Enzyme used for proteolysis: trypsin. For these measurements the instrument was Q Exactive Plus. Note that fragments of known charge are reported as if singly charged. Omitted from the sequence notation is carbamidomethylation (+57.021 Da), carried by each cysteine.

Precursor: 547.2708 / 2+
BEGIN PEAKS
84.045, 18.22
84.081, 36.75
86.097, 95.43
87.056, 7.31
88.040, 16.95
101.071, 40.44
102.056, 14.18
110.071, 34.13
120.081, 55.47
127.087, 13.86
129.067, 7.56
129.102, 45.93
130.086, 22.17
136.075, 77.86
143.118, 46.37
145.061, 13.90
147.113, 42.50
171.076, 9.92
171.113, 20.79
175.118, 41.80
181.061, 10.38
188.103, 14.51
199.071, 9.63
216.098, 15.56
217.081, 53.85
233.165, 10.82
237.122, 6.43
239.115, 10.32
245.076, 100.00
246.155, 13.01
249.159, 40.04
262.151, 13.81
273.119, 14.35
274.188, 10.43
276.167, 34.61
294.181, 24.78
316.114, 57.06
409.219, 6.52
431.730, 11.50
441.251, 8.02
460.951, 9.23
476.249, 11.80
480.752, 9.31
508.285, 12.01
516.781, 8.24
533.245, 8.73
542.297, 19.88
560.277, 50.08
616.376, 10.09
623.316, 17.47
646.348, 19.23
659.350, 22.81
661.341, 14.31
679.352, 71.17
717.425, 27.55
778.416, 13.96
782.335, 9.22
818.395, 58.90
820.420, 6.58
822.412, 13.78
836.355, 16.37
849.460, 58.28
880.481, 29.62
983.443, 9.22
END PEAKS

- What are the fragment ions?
  - 147.113: y1 +K
- 294.181: y2 +F
- 441.251: y3 +F
- 542.297: y4 +T
- 679.352: y5 +H
- 778.416: y6 +V
- 849.460: y7 +A
- 245.076: b2 +DE
- 316.114: b3 +A
- 129.102: y1-H2O
- 130.086: y1-NH3
- 661.341: y5-H2O
- 480.752: y8-H2O 2+
- 88.040: a1
- 217.081: a2
- 409.219: internal AVHT
- 84.045: imm. E-H2O
- 84.081: imm. K-NH3
- 102.056: imm. E
- 110.071: imm. H
- 120.081: imm. F

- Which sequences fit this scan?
  DEAVHTFFK, confident

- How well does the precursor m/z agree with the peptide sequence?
  The m/z should be 547.2693 in theory, so the error is +2.8 ppm.

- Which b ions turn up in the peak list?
  b2 and b3.

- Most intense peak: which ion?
  The ion b2 gives the peak at m/z 245.076; it corresponds to the first 2 residues (DE), charge 1+.

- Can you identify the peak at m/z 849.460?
  The signal at m/z 849.460 corresponds to y7, namely the last 7 residues (AVHTFFK), charge 1+.